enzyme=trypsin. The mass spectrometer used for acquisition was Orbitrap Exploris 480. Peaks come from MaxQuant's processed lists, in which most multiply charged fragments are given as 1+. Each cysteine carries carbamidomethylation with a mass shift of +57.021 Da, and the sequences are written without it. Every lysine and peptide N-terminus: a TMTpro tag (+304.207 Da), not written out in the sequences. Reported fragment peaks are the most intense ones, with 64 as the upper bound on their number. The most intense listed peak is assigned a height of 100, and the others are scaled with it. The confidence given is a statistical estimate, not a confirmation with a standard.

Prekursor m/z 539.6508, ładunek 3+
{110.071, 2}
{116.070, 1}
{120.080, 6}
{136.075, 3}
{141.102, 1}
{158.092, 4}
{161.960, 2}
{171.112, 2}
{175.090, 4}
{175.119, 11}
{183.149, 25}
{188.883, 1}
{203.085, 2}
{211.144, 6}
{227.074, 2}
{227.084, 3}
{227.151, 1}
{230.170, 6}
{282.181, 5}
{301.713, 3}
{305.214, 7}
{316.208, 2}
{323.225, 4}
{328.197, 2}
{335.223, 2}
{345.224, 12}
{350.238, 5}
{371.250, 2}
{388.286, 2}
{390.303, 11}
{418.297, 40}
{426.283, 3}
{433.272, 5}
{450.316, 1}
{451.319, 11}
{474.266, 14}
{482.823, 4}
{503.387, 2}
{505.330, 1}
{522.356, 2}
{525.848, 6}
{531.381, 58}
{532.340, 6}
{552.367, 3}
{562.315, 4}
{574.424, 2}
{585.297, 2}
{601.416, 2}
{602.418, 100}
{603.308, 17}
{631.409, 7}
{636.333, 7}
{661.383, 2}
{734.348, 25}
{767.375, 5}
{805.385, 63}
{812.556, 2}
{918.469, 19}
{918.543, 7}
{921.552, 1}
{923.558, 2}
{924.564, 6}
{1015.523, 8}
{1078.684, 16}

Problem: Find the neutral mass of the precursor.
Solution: 1615.931 Da, where the mass equals 3 times (m/z − 1.00728).

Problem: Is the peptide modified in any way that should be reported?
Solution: No modifications to list.

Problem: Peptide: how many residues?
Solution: It contains 12 residues.

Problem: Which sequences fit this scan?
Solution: LIAPIAMEEGLR
Estimated probability: 0.99

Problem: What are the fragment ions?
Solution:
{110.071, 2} n/a
{116.070, 1} n/a
{120.080, 6} n/a
{136.075, 3} n/a
{141.102, 1} n/a
{158.092, 4} y1-NH3
{161.960, 2} n/a
{171.112, 2} int(GL)
{175.090, 4} int(AM-CO)
{175.119, 11} y1
{183.149, 25} int(PI-CO)
{188.883, 1} n/a
{203.085, 2} int(AM)
{211.144, 6} int(PI)
{227.074, 2} n/a
{227.084, 3} n/a
{227.151, 1} n/a
{230.170, 6} n/a
{282.181, 5} int(IAP)
{301.713, 3} n/a
{305.214, 7} intact tag
{316.208, 2} n/a
{323.225, 4} n/a
{328.197, 2} y3-NH3
{335.223, 2} n/a
{345.224, 12} y3
{350.238, 5} n/a
{371.250, 2} n/a
{388.286, 2} n/a
{390.303, 11} a1
{418.297, 40} b1
{426.283, 3} n/a
{433.272, 5} n/a
{450.316, 1} n/a
{451.319, 11} n/a
{474.266, 14} y4
{482.823, 4} n/a
{503.387, 2} a2
{505.330, 1} n/a
{522.356, 2} n/a
{525.848, 6} n/a
{531.381, 58} b2
{532.340, 6} n/a
{552.367, 3} n/a
{562.315, 4} n/a
{574.424, 2} a3
{585.297, 2} y5-H2O
{601.416, 2} n/a
{602.418, 100} b3
{603.308, 17} y5
{631.409, 7} n/a
{636.333, 7} n/a
{661.383, 2} n/a
{734.348, 25} y6
{767.375, 5} n/a
{805.385, 63} y7
{812.556, 2} b5
{918.469, 19} y8
{918.543, 7} n/a
{921.552, 1} n/a
{923.558, 2} n/a
{924.564, 6} n/a
{1015.523, 8} y9
{1078.684, 16} n/a